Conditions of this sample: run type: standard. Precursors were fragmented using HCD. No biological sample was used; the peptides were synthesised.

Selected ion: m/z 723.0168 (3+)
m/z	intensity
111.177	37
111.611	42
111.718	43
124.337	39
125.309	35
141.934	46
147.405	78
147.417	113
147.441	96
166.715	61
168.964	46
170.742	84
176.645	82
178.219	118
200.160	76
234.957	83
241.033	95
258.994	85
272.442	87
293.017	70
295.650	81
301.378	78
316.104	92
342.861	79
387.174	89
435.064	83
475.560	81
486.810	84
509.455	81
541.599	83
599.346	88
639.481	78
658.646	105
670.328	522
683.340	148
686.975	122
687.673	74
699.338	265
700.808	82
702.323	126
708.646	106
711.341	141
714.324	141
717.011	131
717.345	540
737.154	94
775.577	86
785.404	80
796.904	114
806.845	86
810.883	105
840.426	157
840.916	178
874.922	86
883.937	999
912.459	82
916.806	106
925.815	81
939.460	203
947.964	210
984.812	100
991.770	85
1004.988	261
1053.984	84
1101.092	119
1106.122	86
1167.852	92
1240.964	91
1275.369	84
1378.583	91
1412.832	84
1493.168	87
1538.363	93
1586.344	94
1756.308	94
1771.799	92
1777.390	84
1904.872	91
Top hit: ASNQSSNLTEHKNIHTEEK
Confidence: 0.90
Elemental formula: C88H143N29O35
Calculated mass: 2166.0301 Da
Share of listed intensity explained: 38%
Residues whose order the peaks leave open: N7-L8, T9-K19
Annotated peaks:
* 683.340 = y11²⁺
* 796.904 = y13²⁺ +NL
* 840.426 = y14²⁺ +S
* 883.937 = y15²⁺ +S
* 947.964 = y16²⁺ +Q
* 1004.988 = y17²⁺ +N
* 670.328 = y17³⁺
* 699.338 = y18³⁺ +S
* 939.460 = y16-NH3²⁺
* 717.011 = p-H2O³⁺
* 717.345 = p-NH3³⁺